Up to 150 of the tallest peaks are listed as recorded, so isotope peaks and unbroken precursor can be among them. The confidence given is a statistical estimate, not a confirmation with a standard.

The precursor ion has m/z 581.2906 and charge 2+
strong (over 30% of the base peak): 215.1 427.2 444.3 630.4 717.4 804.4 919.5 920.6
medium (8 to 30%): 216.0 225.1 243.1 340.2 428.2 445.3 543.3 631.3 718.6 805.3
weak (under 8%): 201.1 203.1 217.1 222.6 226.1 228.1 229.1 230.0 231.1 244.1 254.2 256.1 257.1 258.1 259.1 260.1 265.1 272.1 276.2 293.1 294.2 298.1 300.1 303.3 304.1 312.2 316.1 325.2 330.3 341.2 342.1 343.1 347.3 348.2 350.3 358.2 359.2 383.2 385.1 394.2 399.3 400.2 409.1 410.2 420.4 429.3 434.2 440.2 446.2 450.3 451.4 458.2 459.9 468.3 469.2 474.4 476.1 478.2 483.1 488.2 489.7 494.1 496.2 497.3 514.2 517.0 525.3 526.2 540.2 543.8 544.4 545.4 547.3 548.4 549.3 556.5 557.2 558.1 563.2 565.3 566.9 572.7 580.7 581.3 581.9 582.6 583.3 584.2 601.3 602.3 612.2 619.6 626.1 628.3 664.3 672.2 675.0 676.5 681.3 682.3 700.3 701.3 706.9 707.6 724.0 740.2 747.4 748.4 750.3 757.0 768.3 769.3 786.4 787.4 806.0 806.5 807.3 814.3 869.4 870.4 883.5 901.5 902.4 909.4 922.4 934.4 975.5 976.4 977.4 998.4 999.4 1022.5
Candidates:
1. EIDSSSVPATR (firm, 99%)
Modifications: none
Formula: C47H80N14O20
Calculated mass: 1160.5673 Da
Precursor mass error: -0.6 ppm
Bond coverage: 8 of 10
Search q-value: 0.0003
Precursor neutral mass: 1160.567 Da
Specificity: one end was not made by the enzyme
Residues the ladder does not order: E1-I2, T10-R11
Fragment matches: 444.3 y4, 919.5 y9, 215.1 a2, 920.6 y9 13C, 717.4 y7, 804.4 y8, 630.4 y6, 427.2 b4-H2O, 805.3 y8 13C, 225.1 b2-H2O, 340.2 b3-H2O, 718.6 y7 13C, 543.3 y5, 631.3 y6 13C, 243.1 b2, 428.2 b4-H2O 13C, 901.5 y9-H2O, 276.2 y2, 358.2 b3, 347.3 y3, 601.3 b6-H2O, 514.2 b5-H2O

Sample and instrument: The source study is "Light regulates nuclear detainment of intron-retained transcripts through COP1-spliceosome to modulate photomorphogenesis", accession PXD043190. Species of origin: Arabidopsis thaliana. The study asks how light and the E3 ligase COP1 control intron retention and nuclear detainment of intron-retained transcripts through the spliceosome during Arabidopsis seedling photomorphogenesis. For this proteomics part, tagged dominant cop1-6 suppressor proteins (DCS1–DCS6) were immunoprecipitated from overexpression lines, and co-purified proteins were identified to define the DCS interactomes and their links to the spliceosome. Recorded for this sample: genotype: DCS5 overexpression (YFP tag); treatment: immunoprecipitation bait DCS5 (YFP tag). The proteins had been digested by trypsin. Which instrument and fragmentation? Orbitrap Fusion and HCD. Fragment masses are of low resolution, good to about 0.5 m/z.